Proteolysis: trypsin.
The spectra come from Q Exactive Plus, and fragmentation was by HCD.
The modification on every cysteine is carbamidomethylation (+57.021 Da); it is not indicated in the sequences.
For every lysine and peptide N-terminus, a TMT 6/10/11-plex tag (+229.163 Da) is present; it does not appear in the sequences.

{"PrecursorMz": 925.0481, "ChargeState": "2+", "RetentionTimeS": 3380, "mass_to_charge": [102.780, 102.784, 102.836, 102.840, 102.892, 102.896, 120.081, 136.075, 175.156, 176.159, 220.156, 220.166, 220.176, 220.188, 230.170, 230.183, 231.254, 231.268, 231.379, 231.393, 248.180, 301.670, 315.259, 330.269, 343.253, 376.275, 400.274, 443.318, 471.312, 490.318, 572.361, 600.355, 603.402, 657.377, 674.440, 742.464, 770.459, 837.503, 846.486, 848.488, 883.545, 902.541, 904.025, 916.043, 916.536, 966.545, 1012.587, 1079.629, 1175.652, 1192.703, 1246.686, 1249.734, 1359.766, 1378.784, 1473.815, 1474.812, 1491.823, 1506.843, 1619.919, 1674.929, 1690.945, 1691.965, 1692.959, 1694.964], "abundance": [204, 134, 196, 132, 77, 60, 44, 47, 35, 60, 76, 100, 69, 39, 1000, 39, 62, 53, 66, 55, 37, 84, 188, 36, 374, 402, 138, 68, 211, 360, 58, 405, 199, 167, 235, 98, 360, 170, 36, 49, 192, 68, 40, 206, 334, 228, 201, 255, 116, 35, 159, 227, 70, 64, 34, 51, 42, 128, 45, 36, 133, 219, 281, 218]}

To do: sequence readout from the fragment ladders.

Precursor at m/z 925.0481 and 2+, hence neutral mass 1848.082 Da.

y ladder, read from the C-terminal end, beginning with water plus a proton (19.018):
y1 376.275: +357.257 = K(+229.16)
y2 490.318: +114.043 = N
y3 603.402: +113.084 = L/I
y4 674.440: +71.038 = A
y5 837.503: +163.063 = Y
y6 966.545: +129.042 = E
y7 1079.629: +113.084 = L/I
y8 1192.703: +113.074 = L/I
y9 1249.734: +57.031 = G
y10 1378.784: +129.050 = E
y 1506.843: +128.059 = possibly Q, or A + G
Interval from the last y ion to the full peptide (MH+): 342.25 = L/I with the terminal +229.16

Start at 1.007 (a proton) and follow the b series from the N-terminus:
b1 343.253: +342.246 = L/I with the terminal +229.16
b2 400.274: +57.021 = G
b3 471.312: +71.038 = A
b4 600.355: +129.043 = E
b5 657.377: +57.022 = G
b6 770.459: +113.082 = L/I
b7 883.545: +113.086 = L/I
b8 1012.587: +129.042 = E
b9 1175.652: +163.065 = Y
b10 1246.686: +71.034 = A
b11 1359.766: +113.080 = L/I
b12 1473.815: +114.049 = N
Spacing between the final b ion and MH+ minus water: 357.26 = K(+229.16)

Matched to LGAEGIIEYALNK, 1848.076 Da calc. The mass differences alone cannot distinguish L from I.

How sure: 99%
Fragment matches: {"136.075": "imm Y", "230.170": "tag ion", "315.259": "a1+", "343.253": "b1+", "376.275": "y1+", "400.274": "b2+", "443.318": "a3+", "471.312": "b3+", "490.318": "y2+", "572.361": "a4+", "600.355": "b4+", "603.402": "y3+", "657.377": "b5+", "674.440": "y4+", "742.464": "a6+", "770.459": "b6+", "837.503": "y5+", "883.545": "b7+", "916.043": "precursor-H2O++", "916.536": "precursor-NH3++", "966.545": "y6+", "1012.587": "b8+", "1079.629": "y7+", "1175.652": "b9+", "1192.703": "y8+", "1246.686": "b10+", "1249.734": "y9+", "1359.766": "b11+", "1378.784": "y10+", "1473.815": "b12+", "1474.812": "b12+ iso1", "1506.843": "y12+"}